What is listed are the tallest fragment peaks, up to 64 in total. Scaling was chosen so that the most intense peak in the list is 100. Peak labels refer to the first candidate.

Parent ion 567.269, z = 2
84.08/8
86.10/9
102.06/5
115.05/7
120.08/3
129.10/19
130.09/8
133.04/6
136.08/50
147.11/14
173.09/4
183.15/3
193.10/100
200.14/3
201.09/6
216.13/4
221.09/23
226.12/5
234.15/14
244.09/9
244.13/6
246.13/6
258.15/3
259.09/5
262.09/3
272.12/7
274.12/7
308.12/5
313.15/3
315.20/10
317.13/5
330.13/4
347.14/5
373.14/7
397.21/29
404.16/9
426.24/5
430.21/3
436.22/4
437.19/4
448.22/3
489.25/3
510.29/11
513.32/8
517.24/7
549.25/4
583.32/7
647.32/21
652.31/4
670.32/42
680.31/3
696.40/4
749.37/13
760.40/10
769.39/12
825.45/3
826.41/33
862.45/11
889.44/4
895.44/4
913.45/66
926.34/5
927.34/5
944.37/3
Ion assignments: 147.11 = y1+ +K, 234.15 = y2+ +S, 397.21 = y3+ +Y, 510.29 = y4+ +I, 670.32 = y5+ +C[Carbamidomethyl], 769.39 = y6+ +V, 826.41 = y7+ +G, 913.45 = y8+ +S, 221.09 = b2+ +GY, 308.12 = b3+ +S, 129.10 = y1-H2O+, 130.09 = y1-NH3+, 216.13 = y2-H2O+, 652.31 = y5-H2O+, 895.44 = y8-H2O+, 448.22 = y8-H2O++, 347.14 = b4-H2O+, 193.10 = a2+, 226.12 = internal SGV-H2O, 244.13 = internal SGV, 246.13 = internal C[Carbamidomethyl]I-CO, 274.12 = internal C[Carbamidomethyl]I, 317.13 = internal GVC[Carbamidomethyl], 404.16 = internal SGVC[Carbamidomethyl], 430.21 = internal GVC[Carbamidomethyl]I, 437.19 = internal C[Carbamidomethyl]IY, 84.08 = Imm-K-NH3, 86.10 = Imm-L/I, 133.04 = Imm-C(cam), 136.08 = Imm-Y
Leading candidate: GYSGVC[Carbamidomethyl]IYSK
Posterior probability: 99%
Mods: carbamidomethylation on C6
Explained intensity: 72%
Backbone bonds with an ion: 8 of 9
Measured neutral mass: 1132.523 Da
Residues the ladder does not order: G1-Y2

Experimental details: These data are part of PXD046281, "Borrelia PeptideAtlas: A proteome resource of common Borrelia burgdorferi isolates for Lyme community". Biological source: Borreliella burgdorferi. Sample details: run type: fraction series; strain: B31-5A4; extract: total proteome, high pH reversed-phase fractionation; fraction: fraction 7.